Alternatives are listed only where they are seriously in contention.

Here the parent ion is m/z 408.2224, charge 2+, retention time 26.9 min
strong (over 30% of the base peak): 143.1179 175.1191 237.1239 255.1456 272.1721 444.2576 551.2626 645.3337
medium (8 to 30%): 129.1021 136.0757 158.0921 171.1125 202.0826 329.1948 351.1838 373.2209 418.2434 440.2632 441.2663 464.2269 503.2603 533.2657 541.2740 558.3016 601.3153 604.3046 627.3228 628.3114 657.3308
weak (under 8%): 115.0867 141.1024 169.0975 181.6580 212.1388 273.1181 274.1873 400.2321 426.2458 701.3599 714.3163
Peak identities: y_1 +R = 175.1191 | y_2 +P = 272.1721 | y_3 +T = 373.2209 | y_4 +A = 444.2576 | y_5 +N = 558.3016 | y_6 +S = 645.3337 | b_2 +GL = 171.1125 | y_1-NH3 = 158.0921 | y_2-NH3 = 255.1456 | y_4-H2O = 426.2458 | y_5-NH3 = 541.2740 | y_6-H2O = 627.3228 | y_6-NH3 = 628.3114 | a_2 = 143.1179 | int(SN) = 202.0826 | int(SNA) = 273.1181
Likeliest peptide: GLSNATPR - 0.99
Theoretical neutral mass: 814.4297 Da; Precursor mass error: +0.7 ppm; Intensity explained: 59%; Protein: Resuscitation-promoting factor RpfA (rpfA, P9WG31); Protein's organism: Mycobacterium tuberculosis
Probably mixed in: LPADTAAR (2+, m/z 407.73): y_4 = 418.2434 | y_5 = 533.2657 | y_6 = 604.3046 | y_7 = 701.3599

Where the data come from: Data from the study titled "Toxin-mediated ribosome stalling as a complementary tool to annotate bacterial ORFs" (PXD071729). Species sampled: Mycobacterium tuberculosis H37Rv. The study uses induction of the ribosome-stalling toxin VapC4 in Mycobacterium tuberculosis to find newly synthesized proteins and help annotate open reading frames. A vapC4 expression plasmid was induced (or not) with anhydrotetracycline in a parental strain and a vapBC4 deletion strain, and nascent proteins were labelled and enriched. Digestion enzyme: trypsin. The spectra were recorded on Orbitrap Eclipse.